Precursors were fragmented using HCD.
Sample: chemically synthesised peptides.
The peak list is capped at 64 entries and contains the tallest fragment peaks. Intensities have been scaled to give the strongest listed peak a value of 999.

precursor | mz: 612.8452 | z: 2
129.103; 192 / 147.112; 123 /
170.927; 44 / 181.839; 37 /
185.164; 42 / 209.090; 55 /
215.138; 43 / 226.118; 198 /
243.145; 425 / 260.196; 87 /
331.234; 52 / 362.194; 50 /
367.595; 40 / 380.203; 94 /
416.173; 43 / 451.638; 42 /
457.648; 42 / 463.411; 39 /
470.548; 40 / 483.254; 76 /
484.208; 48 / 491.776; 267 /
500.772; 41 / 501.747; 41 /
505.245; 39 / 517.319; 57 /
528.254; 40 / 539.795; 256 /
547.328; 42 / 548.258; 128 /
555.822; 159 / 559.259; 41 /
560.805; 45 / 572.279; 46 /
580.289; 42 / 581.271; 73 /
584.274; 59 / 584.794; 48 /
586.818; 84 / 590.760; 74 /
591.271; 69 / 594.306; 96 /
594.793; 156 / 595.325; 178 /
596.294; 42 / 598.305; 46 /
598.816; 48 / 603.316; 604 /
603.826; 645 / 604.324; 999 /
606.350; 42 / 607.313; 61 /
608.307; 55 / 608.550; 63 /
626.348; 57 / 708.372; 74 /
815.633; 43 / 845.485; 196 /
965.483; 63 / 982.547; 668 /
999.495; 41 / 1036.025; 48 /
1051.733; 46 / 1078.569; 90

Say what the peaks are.
y1-H2O 129.103 | y1 147.112 | b2-NH3 226.118 | b2 243.145 | y2 260.196 | y3 331.234 | b3-H2O 362.194 | b3 380.203 | b8^2 483.254 | y8^2 491.776 | y4 517.319 | b9^2 539.795 | y9^2 555.822 | prec-NH3^2 604.324 | b6 708.372 | y7 845.485 | b8 965.483 | y8 982.547 | b9 1078.569

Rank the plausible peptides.
1. NKHSQIWAIK	0.99

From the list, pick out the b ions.
b2, b3, b6, b8 and b9.

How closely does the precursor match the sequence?
The deviation from the calculated m/z of 612.8460 is -1.3 ppm.

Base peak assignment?
m/z 604.324 is assigned as prec-NH3^2, that is, the whole peptide after loss of ammonia.

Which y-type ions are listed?
y1, y2, y3, y4, y7, y8 and y9.